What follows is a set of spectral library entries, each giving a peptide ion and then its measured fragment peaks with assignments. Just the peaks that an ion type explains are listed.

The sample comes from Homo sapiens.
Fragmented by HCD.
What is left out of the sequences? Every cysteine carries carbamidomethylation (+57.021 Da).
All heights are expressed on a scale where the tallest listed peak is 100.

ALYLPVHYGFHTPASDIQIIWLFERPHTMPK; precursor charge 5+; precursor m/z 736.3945
110.073 , 21 = imm H
129.103 , 16 = y1-H2O
136.077 , 88 = imm Y
147.114 , 9 = y1
157.135 , 86 = a2
159.093 , 34 = imm W
185.130 , 43 = b2
226.156 , 19 = y2-H2O
244.168 , 100 = y2
249.162 , 48 = internal LY-CO
272.177 , 18 = internal IW-CO
277.157 , 17 = internal LY
300.171 , 15 = internal IW
348.195 , 57 = b3
371.160 , 27 = internal PASD
375.212 , 13 = y3
571.795 , 27 = y9 2+
628.344 , 34 = y10 2+
628.842 , 35 = y10 2+ 13C
710.372 , 14 = y6
721.379 , 86 = y11 2+
777.922 , 54 = y12 2+
778.422 , 57 = y12 2+ 13C
834.466 , 41 = y13 2+
834.967 , 51 = y13 2+ 13C
885.446 , 66 = b16 2+
885.947 , 85 = b16 2+ 13C
889.993 , 13 = y14-NH3 2+
898.493 , 16 = y14 2+
898.996 , 20 = y14 2+ 13C
941.986 , 26 = b17 2+
942.479 , 37 = b17 2+ 13C
995.513 , 8 = y8
1006.016 , 42 = b18 2+
1062.555 , 19 = b19 2+
1142.584 , 28 = y9
1255.667 , 16 = y10
Assignment confidence: high, 99%

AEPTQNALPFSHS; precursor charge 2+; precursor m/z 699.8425
110.072 , 12 = imm H
120.082 , 3 = imm F
171.114 , 9 = internal PT-CO
173.093 , 19 = a2
199.109 , 13 = internal PT
201.088 , 16 = b2
225.100 , 7 = y2-H2O
243.110 , 18 = y2
309.158 , 11 = internal PTQ-H2O
327.168 , 11 = internal PTQ
330.143 , 9 = y3
441.214 , 8 = internal PTQN
477.216 , 3 = y4
491.745 , 3 = y9-H2O 2+
512.250 , 14 = internal PTQNA
551.272 , 3 = y10 2+
556.257 , 11 = y5-H2O
574.265 , 83 = y5
590.796 , 13 = y11-H2O 2+
591.293 , 13 = y11-NH3 2+
599.800 , 100 = y11 2+
625.332 , 14 = internal PTQNAL
687.348 , 18 = y6
691.335 , 2 = precursor-NH3 2+
758.394 , 12 = y7
808.393 , 3 = b8-NH3
872.430 , 19 = y8
983.468 , 3 = y9-NH3
1000.495 , 8 = y9
1101.532 , 10 = y10
1180.592 , 2 = y11-H2O
1198.607 , 13 = y11
Assignment confidence: high, 99%